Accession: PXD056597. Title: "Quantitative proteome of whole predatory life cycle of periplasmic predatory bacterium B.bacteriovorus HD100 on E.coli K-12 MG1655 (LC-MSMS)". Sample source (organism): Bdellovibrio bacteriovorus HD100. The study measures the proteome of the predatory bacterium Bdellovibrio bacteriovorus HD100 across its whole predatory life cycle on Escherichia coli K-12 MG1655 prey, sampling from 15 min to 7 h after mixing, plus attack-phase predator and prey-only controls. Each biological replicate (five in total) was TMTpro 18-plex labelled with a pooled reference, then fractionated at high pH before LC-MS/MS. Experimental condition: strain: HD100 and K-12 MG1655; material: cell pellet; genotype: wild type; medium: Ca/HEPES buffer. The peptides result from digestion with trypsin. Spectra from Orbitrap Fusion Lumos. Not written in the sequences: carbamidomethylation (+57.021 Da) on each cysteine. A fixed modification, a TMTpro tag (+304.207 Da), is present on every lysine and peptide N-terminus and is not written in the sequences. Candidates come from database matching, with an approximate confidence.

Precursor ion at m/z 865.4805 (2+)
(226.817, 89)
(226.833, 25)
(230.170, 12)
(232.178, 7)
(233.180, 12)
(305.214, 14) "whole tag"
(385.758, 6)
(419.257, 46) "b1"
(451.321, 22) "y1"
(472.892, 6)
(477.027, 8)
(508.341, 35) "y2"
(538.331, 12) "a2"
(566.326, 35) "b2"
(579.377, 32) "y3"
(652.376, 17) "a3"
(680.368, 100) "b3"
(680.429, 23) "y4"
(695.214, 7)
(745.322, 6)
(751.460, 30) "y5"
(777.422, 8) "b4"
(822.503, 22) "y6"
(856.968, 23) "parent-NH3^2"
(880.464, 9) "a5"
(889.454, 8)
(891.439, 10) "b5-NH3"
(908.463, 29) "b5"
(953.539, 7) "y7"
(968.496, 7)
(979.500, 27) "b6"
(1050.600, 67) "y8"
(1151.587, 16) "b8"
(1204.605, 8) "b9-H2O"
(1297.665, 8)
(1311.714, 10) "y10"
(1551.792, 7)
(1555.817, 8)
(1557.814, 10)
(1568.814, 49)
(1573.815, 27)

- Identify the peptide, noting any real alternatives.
    NFNPMAATAGK (confidence 99%)

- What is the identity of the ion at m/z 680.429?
  m/z 680.429 is labelled y4, which refers to the last 4 residues (TAGK), charge 1+.

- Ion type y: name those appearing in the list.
  y1, y2, y3, y4, y5, y6, y7, y8 and y10.

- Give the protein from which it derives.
  3-oxoacid CoA-transferase subunit A (Bd2096, Q6MLB8), residues 174 to 184.

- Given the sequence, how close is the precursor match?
  Calculated m/z 865.4812 implies an error of -0.8 ppm.